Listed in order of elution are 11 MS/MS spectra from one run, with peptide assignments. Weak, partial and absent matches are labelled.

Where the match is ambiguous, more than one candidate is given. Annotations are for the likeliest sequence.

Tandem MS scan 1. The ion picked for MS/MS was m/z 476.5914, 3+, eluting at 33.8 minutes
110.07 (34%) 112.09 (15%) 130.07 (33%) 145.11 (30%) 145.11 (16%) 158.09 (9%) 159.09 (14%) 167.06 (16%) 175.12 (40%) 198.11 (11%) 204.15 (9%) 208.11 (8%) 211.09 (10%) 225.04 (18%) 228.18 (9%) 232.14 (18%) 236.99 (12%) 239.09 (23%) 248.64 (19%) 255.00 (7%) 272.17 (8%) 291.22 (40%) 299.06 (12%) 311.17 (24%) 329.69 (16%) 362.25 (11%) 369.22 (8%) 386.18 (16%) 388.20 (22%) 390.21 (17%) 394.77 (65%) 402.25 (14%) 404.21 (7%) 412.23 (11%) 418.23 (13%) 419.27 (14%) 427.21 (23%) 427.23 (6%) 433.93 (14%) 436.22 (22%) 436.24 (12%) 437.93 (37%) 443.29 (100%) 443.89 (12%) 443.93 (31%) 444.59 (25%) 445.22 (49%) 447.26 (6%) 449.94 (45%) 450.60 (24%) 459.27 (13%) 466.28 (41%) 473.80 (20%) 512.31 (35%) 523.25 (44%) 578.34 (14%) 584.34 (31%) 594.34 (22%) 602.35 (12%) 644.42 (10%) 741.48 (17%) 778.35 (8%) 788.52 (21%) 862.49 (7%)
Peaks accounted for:
y1 +K[iTRAQ4plex]: 291.22
y2 +Q: 419.27
y4 +PK[iTRAQ4plex]: 788.52
y4++: 394.77
y5++ +P: 443.29
b1 +[iTRAQ4plex]-S: 232.14
y2-NH3: 402.25
b4-H3PO4: 445.22
a1: 204.15
precursor-H3PO4+++: 443.93
whole tag: 145.11
Possible peptides: {"[iTRAQ4plex]-SGSS[Phospho]PPK[iTRAQ4plex]QK[iTRAQ4plex]": 0.70, "[iTRAQ4plex]-SGS[Phospho]SPPK[iTRAQ4plex]QK[iTRAQ4plex]": 0.25}

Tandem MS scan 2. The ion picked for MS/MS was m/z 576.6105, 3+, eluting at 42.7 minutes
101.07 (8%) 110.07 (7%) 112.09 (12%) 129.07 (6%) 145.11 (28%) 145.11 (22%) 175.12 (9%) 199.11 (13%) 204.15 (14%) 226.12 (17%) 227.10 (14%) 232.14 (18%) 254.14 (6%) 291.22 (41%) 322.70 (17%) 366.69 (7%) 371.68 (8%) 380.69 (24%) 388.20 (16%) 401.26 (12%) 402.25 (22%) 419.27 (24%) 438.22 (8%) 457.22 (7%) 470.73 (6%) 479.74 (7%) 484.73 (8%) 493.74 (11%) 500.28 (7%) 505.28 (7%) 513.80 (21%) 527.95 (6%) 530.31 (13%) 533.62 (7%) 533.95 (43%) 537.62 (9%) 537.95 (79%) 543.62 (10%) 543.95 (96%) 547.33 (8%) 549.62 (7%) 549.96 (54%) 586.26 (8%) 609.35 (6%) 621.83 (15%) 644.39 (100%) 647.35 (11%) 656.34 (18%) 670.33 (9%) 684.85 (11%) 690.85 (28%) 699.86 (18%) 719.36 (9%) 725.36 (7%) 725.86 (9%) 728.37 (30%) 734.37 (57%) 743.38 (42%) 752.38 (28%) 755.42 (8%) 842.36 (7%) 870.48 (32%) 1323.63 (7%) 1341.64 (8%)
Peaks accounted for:
y1 +K[iTRAQ4plex]: 291.22
y2 +Q: 419.27
y3 +Q: 547.33
y4 +P: 644.39
y4++: 322.70
y6 +PE: 870.48
y7++ +R: 513.80
y9++ +SE: 621.83
b1 +[iTRAQ4plex]-S: 232.14
y2-H2O: 401.26
y2-NH3: 402.25
y3-NH3: 530.31
y5-H2O: 755.42
y7-NH3++: 505.28
y10-H3PO4++: 656.34
y11-H3PO4++: 699.86
b3-H3PO4: 388.20
b6-H3PO4++: 380.69
b8-H3PO4++: 493.74
b11-H3PO4++: 670.33
a1: 204.15
precursor-H3PO4+++: 543.95
int. PE-CO: 199.11
int. PQ: 226.12
int. PE: 227.10
imm Q: 101.07
imm R-NH3: 112.09
whole tag: 145.11
Possible peptides: {"[iTRAQ4plex]-SSS[Phospho]SERPEPQQK[iTRAQ4plex]": 0.85, "[iTRAQ4plex]-SS[Phospho]SSERPEPQQK[iTRAQ4plex]": 0.10}
Calculated mass: 1726.8131 Da
Matched intensity: 52%
Bond coverage: 8 of 11
Order not shown by the fragments: S2-S3, S4-E5, P7-E8

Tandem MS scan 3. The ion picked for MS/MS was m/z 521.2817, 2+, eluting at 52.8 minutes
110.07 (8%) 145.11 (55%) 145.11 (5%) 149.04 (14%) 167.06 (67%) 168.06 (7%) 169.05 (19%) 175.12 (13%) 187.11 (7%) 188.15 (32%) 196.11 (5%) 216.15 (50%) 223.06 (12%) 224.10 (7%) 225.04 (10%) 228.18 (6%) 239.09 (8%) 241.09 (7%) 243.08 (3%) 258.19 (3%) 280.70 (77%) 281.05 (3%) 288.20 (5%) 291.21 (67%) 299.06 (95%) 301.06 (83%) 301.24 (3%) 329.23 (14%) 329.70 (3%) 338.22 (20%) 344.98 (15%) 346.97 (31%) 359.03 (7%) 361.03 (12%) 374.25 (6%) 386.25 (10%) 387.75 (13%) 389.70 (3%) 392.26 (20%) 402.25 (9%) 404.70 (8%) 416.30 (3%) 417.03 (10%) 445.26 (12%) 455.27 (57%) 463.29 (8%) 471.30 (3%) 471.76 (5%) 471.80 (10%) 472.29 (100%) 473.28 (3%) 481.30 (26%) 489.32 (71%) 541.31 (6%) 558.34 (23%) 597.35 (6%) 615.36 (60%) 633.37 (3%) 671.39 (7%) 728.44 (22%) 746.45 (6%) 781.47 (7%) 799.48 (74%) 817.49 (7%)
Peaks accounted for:
y1 +K[iTRAQ4plex]: 291.21
y2 +T: 392.26
y3 +P: 489.32
b1 +[iTRAQ4plex]-A: 216.15
b2 +L: 329.23
b3 +G: 386.25
y2-H2O: 374.25
y3-H2O: 471.30
y4-H3PO4: 558.34
y5-H3PO4: 615.36
y6-H3PO4: 728.44
y6-H2O++: 404.70
b4-H3PO4: 455.27
a1: 188.15
a2: 301.24
precursor-H3PO4++: 472.29
whole tag: 145.11
Possible peptides: {"[iTRAQ4plex]-ALGS[Phospho]PTK[iTRAQ4plex]": 0.99}
Calculated mass: 1040.5511 Da
Matched intensity: 44%
Bond coverage: 6 of 6
Order not shown by the fragments: none

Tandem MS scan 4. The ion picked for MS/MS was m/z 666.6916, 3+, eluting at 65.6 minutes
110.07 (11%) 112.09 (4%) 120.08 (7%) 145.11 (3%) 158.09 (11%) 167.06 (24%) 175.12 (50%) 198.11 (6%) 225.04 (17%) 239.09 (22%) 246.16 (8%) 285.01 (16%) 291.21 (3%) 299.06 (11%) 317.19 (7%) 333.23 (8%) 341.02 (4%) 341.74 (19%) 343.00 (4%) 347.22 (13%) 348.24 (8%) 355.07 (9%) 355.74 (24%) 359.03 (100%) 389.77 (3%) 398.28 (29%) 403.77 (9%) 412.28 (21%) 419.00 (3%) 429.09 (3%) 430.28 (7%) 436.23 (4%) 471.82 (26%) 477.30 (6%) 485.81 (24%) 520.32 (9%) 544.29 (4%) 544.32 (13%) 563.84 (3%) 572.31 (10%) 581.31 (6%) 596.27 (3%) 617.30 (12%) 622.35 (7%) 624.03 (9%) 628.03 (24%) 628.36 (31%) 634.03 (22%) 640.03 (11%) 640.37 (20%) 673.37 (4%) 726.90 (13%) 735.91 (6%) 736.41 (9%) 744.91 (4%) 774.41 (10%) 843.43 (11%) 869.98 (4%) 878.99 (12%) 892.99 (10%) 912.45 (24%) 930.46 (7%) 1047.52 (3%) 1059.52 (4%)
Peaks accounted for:
y1 +R: 175.12
y2 +A: 246.16
y3 +A: 317.19
y4 +L: 430.28
y5 +N: 544.32
y6 +E: 673.37
y7 +T: 774.41
b3++ +[iTRAQ4plex]-RK[iTRAQ4plex]H: 355.74
b4++ +L: 412.28
b5++ +F: 485.81
y1-NH3: 158.09
y8-H2O: 843.43
y9-H3PO4: 930.46
b3-NH3++: 347.22
b4-NH3++: 403.77
b5-NH3++: 477.30
b6-H3PO4++: 520.32
b7-H3PO4++: 563.84
b10-H3PO4++: 735.91
precursor-H3PO4+++: 634.03
imm H: 110.07
imm R-NH3: 112.09
imm F: 120.08
whole tag: 145.11
b10-H3PO4++ isotope: 736.41
Possible peptides: {"[iTRAQ4plex]-RK[iTRAQ4plex]HLFS[Phospho]STENLAAR": 0.70, "[iTRAQ4plex]-RK[iTRAQ4plex]HLFSS[Phospho]TENLAAR": 0.30}

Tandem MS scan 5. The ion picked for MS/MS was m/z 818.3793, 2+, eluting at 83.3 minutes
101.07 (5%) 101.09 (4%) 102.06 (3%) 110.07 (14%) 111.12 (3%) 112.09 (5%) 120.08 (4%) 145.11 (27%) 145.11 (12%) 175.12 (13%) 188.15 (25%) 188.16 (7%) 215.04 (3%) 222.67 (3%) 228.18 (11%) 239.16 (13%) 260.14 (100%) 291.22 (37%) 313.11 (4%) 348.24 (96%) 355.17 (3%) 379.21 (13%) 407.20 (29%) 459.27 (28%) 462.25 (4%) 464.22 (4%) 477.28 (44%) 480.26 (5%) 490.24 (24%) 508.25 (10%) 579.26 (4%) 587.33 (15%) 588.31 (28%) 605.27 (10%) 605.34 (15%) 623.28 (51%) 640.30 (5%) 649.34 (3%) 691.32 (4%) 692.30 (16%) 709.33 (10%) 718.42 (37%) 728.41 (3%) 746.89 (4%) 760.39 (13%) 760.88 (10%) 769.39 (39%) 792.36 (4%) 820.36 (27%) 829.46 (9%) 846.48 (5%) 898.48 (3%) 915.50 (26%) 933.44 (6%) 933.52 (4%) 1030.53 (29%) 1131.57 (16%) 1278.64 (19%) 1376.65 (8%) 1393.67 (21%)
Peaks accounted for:
y1 +K[iTRAQ4plex]: 291.22
y2 +G: 348.24
y3 +E: 477.28
y4 +Q: 605.34
y5 +L: 718.42
y6 +Q: 846.48
b1 +[iTRAQ4plex]-D: 260.14
b2 +F: 407.20
b3 +T: 508.25
b4 +D: 623.28
y3-H2O: 459.27
y4-H2O: 587.33
y4-NH3: 588.31
y6-NH3: 829.46
y7-H3PO4: 915.50
y8-H3PO4: 1030.53
y9-H3PO4: 1131.57
y10-H3PO4: 1278.64
b3-H2O: 490.24
b4-H2O: 605.27
b5-H3PO4: 692.30
b6-H3PO4: 820.36
b7-H3PO4: 933.44
a2: 379.21
a3: 480.26
precursor-H3PO4++: 769.39
imm Q: 101.07
imm E: 102.06
imm F: 120.08
whole tag: 145.11
Possible peptides: {"[iTRAQ4plex]-DFTDS[Phospho]QLQEGK[iTRAQ4plex]": 0.99}
Calculated mass: 1634.7433 Da
Matched intensity: 77%
Bond coverage: 10 of 10
Order not shown by the fragments: none

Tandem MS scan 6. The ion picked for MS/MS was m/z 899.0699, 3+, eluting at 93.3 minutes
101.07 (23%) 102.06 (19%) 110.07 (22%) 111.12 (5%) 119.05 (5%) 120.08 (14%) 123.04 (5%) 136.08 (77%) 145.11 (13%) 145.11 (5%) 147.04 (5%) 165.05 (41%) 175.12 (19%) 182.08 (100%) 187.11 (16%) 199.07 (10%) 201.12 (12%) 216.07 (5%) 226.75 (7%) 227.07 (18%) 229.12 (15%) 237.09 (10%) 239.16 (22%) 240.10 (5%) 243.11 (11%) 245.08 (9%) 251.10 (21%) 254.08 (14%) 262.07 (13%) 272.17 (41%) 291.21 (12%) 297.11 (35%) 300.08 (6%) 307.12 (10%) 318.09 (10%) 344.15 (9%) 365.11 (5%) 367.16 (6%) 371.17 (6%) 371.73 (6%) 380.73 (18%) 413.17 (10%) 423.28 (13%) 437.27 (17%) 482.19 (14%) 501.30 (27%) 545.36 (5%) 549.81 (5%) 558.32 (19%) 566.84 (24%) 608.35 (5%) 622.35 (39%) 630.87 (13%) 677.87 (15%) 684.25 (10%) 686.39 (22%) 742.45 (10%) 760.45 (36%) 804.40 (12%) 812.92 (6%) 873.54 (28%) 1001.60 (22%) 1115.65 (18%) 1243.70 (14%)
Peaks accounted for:
y1 +Y: 182.08
y2 +D: 297.11
b2 +[iTRAQ4plex]-K[iTRAQ4plex]Q: 545.36
b4 +SQ: 760.45
b4++: 380.73
b5 +I: 873.54
b5++: 437.27
b6 +Q: 1001.60
b6++: 501.30
b7 +N: 1115.65
b7++: 558.32
b8 +Q: 1243.70
b8++: 622.35
b9++ +Q: 686.39
b4-H2O: 742.45
b4-H2O++: 371.73
b7-NH3++: 549.81
b9-NH3++: 677.87
int. DL-CO: 201.12
int. ED-H2O: 227.07
int. DL: 229.12
int. QN: 243.11
int. ED: 245.08
int. DLD: 344.15
int. QNQ: 371.17
imm Q: 101.07
imm E: 102.06
imm Y: 136.08
whole tag: 145.11
Possible peptides: {"[iTRAQ4plex]-K[iTRAQ4plex]QSQIQNQQSSDLDS[Phospho]DVEDY": 0.35, "[iTRAQ4plex]-K[iTRAQ4plex]QSQIQNQQSS[Phospho]DLDSDVEDY": 0.30, "[iTRAQ4plex]-K[iTRAQ4plex]QSQIQNQQS[Phospho]SDLDSDVEDY": 0.25}

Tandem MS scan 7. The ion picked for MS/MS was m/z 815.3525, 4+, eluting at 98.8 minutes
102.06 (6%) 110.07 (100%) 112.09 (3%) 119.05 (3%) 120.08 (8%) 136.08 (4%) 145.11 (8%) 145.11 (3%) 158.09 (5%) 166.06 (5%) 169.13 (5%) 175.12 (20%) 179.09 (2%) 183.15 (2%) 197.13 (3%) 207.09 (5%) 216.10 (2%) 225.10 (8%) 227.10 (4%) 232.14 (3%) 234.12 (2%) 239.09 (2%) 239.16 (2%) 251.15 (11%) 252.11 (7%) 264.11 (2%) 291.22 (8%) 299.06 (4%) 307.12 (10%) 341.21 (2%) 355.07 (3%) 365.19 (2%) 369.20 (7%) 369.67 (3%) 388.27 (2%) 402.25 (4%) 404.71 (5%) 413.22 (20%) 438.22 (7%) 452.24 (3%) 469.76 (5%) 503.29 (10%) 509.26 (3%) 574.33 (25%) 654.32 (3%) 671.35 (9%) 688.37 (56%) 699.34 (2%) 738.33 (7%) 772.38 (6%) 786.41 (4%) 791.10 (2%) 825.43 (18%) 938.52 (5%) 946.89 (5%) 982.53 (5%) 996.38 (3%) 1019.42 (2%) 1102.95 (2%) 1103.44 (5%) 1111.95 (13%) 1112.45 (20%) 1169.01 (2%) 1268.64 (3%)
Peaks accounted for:
y1 +R: 175.12
y3 +NL: 402.25
y4 +T: 503.29
y5 +A: 574.33
y6 +N: 688.37
y7 +H: 825.43
y7++: 413.22
y8 +L: 938.52
y8++: 469.76
y12: 1268.64
b1 +[iTRAQ4plex]-S: 232.14
b2 +H: 369.20
y1-NH3: 158.09
y6-NH3: 671.35
y7-NH3++: 404.71
b3-H3PO4: 438.22
b4-H3PO4: 509.26
b6-H3PO4: 738.33
b6-H3PO4++: 369.67
b15-H3PO4++: 946.89
b19-H3PO4++: 1111.95
a2: 341.21
int. TN: 216.10
int. LH: 251.15
int. HN: 252.11
int. LHN: 365.19
imm E: 102.06
imm H: 110.07
imm R-NH3: 112.09
imm F: 120.08
whole tag: 145.11
b19-H3PO4++ isotope: 1112.45
Possible peptides: {"[iTRAQ4plex]-SHS[Phospho]ANDSEEFFREDDSGADLHNATNLR": 0.98}
Calculated mass: 3257.3769 Da
Matched intensity: 77%
Bond coverage: 10 of 26
Order not shown by the fragments: S3-D15, S16-D19, N25-L26

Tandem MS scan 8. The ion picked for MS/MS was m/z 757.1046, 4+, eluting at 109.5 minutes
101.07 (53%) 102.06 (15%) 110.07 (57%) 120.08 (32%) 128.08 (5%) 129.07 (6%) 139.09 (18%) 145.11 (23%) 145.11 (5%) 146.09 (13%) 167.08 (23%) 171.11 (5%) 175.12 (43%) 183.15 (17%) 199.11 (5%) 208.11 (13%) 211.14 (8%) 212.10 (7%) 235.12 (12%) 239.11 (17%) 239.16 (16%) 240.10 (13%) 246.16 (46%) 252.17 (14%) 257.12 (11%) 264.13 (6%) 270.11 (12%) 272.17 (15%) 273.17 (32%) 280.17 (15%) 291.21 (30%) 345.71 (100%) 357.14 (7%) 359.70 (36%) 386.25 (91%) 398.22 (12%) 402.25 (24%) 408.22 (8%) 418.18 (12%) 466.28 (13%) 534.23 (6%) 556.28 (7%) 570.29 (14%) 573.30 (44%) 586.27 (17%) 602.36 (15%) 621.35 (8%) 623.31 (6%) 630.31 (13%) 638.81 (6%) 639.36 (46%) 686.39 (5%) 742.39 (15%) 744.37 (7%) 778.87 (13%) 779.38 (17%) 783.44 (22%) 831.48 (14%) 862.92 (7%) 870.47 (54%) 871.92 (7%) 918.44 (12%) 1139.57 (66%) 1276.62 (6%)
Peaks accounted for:
y1 +R: 175.12
y2 +A: 246.16
y5 +PTE: 573.30
y6 +L: 686.39
y7 +P: 783.44
y8 +S: 870.47
y11 +PGD: 1139.57
y11++: 570.29
y12 +H: 1276.62
y12++: 638.81
y14++ +PN: 744.37
b1 +[iTRAQ4plex]-Q: 273.17
b2 +I: 386.25
y5-NH3: 556.28
y12-NH3++: 630.31
y15-H3PO4++: 778.87
y17-H3PO4++: 862.92
b3-NH3: 466.28
b5-H3PO4: 639.36
int. PT-CO: 171.11
int. IP-CO: 183.15
int. PT: 199.11
int. IP: 211.14
int. PN: 212.10
int. HP: 235.12
int. QQ: 257.12
int. PGD: 270.11
int. PGDS: 357.14
imm Q: 101.07
imm E: 102.06
imm H: 110.07
whole tag: 145.11
y15-H3PO4++ isotope: 779.38
Possible peptides: {"[iTRAQ4plex]-QIPSS[Phospho]PLQQPAS[Phospho]PNHPGDSPLPTEAR": 0.80, "[iTRAQ4plex]-QIPS[Phospho]SPLQQPAS[Phospho]PNHPGDSPLPTEAR": 0.15}

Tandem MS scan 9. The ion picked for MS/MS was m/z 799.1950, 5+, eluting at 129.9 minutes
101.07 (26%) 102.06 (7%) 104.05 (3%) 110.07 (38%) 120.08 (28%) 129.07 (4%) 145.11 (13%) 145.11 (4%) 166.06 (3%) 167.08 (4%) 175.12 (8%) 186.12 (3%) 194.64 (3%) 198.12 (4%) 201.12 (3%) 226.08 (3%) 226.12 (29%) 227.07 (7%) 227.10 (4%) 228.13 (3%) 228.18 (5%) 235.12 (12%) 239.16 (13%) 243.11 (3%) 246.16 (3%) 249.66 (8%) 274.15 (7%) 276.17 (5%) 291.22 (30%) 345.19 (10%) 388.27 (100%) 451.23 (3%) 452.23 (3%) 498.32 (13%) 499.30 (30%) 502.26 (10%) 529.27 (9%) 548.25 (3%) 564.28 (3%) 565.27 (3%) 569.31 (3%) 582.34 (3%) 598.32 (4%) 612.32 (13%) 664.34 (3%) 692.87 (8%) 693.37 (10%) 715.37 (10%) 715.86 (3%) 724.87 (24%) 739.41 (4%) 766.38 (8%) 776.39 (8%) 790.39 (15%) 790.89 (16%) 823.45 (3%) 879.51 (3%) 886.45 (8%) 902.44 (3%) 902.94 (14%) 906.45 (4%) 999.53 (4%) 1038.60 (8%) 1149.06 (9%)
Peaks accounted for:
y1 +K[iTRAQ4plex]: 291.22
y2 +P: 388.27
y2++: 194.64
b1 +[iTRAQ4plex]-E: 274.15
b2 +A: 345.19
b4 +PS: 529.27
b6 +PL: 739.41
b7 +M[Oxidation]: 886.45
b8 +I: 999.53
b10++ +HS: 612.32
b12++ +PQ: 724.87
b13++ +M: 790.39
b15++ +PQ: 902.94
y2-NH3++: 186.12
y3-H2O: 498.32
y3-NH3: 499.30
b12-H2O++: 715.86
a1: 246.16
int. PQ-CO: 198.12
int. SL: 201.12
int. PQ: 226.12
int. VQ: 228.13
int. QN: 243.11
int. PPQQ: 451.23
int. PPQQN: 565.27
int. PPQQNV: 664.34
imm Q: 101.07
imm E: 102.06
imm M: 104.05
imm H: 110.07
imm F: 120.08
whole tag: 145.11
b13++ isotope: 790.89
Possible peptides: {"[iTRAQ4plex]-EAPSPLM[Oxidation]IHSPQMPQFQSLTHQS[Phospho]PPQQNVQPK[iTRAQ4plex]": 0.70, "[iTRAQ4plex]-EAPSPLM[Oxidation]IHSPQMPQFQS[Phospho]LTHQSPPQQNVQPK[iTRAQ4plex]": 0.10, "[iTRAQ4plex]-EAPSPLM[Oxidation]IHSPQMPQFQSLT[Phospho]HQSPPQQNVQPK[iTRAQ4plex]": 0.05}

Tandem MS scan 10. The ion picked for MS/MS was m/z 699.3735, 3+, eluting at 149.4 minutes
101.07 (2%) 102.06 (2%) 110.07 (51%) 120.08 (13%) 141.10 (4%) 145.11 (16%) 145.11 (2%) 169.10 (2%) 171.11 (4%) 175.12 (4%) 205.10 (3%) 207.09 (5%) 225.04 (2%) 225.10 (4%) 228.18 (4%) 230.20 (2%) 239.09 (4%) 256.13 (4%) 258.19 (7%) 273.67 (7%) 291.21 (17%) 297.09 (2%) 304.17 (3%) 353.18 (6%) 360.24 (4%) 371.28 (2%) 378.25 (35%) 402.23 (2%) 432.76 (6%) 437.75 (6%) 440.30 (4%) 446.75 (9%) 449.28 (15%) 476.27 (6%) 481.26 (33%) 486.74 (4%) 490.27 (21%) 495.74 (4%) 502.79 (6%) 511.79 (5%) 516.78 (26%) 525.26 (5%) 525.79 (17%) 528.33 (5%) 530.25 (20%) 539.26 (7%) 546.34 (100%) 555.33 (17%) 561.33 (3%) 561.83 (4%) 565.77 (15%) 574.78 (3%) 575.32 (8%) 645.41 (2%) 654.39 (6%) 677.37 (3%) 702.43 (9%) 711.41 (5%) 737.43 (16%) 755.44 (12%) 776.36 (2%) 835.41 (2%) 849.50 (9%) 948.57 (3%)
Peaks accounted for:
y1 +K[iTRAQ4plex]: 291.21
y2 +S: 378.25
y3 +A: 449.28
y4 +P: 546.34
y4++: 273.67
y5 +V: 645.41
y6 +G: 702.43
y7 +F: 849.50
y8 +V: 948.57
b1 +[iTRAQ4plex]-I: 258.19
b2 +L: 371.28
b7++: 495.74
b8++ +S: 539.26
b9++ +A: 574.78
y2-H2O: 360.24
y4-H2O: 528.33
b3-H3PO4: 440.30
b4-H3PO4: 555.33
b5-H3PO4: 654.39
b6-H3PO4: 755.44
b6-H2O: 835.41
b7-H3PO4++: 446.75
b7-H2O++: 486.74
b8-H3PO4++: 490.27
b8-H2O++: 530.25
b9-H3PO4++: 525.79
b9-H2O++: 565.77
b10-H3PO4++: 575.32
b12-H3PO4++: 677.37
a1: 230.20
int. PA-CO: 141.10
int. PA: 169.10
int. AV: 171.11
int. FG: 205.10
int. HS-H2O: 207.09
int. HS: 225.10
int. PAS: 256.13
int. VFG: 304.17
imm H: 110.07
imm F: 120.08
whole tag: 145.11
Possible peptides: {"[iTRAQ4plex]-ILS[Phospho]DVTHSAVFGVPASK[iTRAQ4plex]": 0.99}
Calculated mass: 2095.0958 Da
Matched intensity: 76%
Bond coverage: 12 of 16
Order not shown by the fragments: S3-H7

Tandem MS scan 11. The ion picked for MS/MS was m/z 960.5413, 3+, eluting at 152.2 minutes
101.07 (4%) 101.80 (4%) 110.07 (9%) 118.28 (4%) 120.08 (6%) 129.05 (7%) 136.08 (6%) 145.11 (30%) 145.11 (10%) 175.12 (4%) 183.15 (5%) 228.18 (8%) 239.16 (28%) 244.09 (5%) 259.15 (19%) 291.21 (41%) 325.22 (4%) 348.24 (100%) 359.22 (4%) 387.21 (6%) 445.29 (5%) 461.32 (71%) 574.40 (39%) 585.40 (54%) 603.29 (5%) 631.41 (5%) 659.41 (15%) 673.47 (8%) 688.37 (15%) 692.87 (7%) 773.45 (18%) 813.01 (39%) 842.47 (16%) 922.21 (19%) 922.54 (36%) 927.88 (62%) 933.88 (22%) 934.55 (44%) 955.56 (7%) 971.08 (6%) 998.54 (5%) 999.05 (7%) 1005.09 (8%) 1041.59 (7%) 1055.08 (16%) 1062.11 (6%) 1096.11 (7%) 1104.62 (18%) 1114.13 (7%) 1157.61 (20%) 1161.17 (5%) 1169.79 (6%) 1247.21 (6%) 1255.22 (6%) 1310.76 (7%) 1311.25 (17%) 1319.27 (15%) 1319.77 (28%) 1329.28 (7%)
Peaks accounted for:
y1 +K[iTRAQ4plex]: 291.21
y2 +G: 348.24
y3 +L: 461.32
y4 +I: 574.40
y5 +V: 673.47
y9: 1169.79
y9++: 585.40
y13++: 813.01
y19++: 1247.21
b1 +[iTRAQ4plex]-N: 259.15
b2 +Q: 387.21
b3 +K[iTRAQ4plex]: 659.41
b4 +N: 773.45
y17-H3PO4++: 1005.09
y18-H3PO4++: 1062.11
b5-H3PO4: 842.47
b6-H3PO4: 955.56
b8-H3PO4: 1157.61
b10-H3PO4++: 692.87
b15-H3PO4++: 998.54
b16-H3PO4++: 1055.08
b17-H3PO4++: 1104.62
b18-H3PO4++: 1161.17
a2: 359.22
a3: 631.41
precursor-H3PO4+++: 927.88
imm Q: 101.07
whole tag: 145.11
b15-H3PO4++ isotope: 999.05
Possible peptides: {"[iTRAQ4plex]-NQK[iTRAQ4plex]NS[Phospho]LSDLNIDRINLVILGK[iTRAQ4plex]": 0.70, "[iTRAQ4plex]-NQK[iTRAQ4plex]NSLS[Phospho]DLNIDRINLVILGK[iTRAQ4plex]": 0.25}

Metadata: Material from Mus musculus was analysed. Experimental condition: material: primary astrocytes; extract: singly phosphorylated peptides; fraction: 2. The proteins were cleaved with trypsin. Instrument: Q Exactive.